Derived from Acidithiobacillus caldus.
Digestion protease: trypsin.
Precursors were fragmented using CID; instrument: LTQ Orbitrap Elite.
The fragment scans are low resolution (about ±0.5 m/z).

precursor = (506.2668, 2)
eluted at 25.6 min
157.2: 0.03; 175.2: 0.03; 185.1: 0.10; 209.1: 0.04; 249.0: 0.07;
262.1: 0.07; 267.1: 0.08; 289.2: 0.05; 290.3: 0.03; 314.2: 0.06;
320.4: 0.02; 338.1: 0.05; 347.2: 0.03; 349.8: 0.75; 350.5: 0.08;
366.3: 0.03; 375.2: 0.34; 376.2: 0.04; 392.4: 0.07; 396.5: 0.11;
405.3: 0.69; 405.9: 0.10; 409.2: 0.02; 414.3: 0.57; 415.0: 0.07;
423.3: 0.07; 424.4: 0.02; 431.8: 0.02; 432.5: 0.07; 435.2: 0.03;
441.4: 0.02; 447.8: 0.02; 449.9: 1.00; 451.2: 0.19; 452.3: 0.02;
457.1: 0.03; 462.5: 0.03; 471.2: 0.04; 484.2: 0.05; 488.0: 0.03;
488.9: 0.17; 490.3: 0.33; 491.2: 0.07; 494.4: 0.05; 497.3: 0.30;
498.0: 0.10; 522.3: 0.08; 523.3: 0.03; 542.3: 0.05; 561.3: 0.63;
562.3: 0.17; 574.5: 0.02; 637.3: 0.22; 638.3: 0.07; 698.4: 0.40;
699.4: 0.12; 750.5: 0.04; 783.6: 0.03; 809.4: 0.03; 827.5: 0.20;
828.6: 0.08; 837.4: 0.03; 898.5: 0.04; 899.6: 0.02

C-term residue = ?
Arginine (R).

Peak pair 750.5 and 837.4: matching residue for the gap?
It works out to 86.9, which fits serine (S) (residue mass 87.0).

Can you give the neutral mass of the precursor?
Evaluating 2 × (m/z − 1.00728) gives 1010.519 Da.

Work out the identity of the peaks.
  175.2 y1
  185.1 b2
  262.1 y2
  314.2 b3
  349.8 y6^2
  375.2 y3
  376.2 y3 iso1
  414.3 y7^2
  423.3 a4
  449.9 y8^2
  451.2 b4
  452.3 b4 iso1
  490.3 y4
  491.2 y4 iso1
  497.3 precursor-H2O^2
  522.3 b5
  523.3 b5 iso1
  561.3 y5
  562.3 y5 iso1
  637.3 b6
  638.3 b6 iso1
  698.4 y6
  699.4 y6 iso1
  750.5 b7
  827.5 y7
  828.6 y7 iso1
  837.4 b8
  898.5 y8
  899.6 y8 iso1

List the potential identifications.
#1 IAEHADLSR - almost certain, 99%

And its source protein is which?
DNA-binding protein HU (BAE27_06535, A0A1E7YVE8), residues 10 to 18.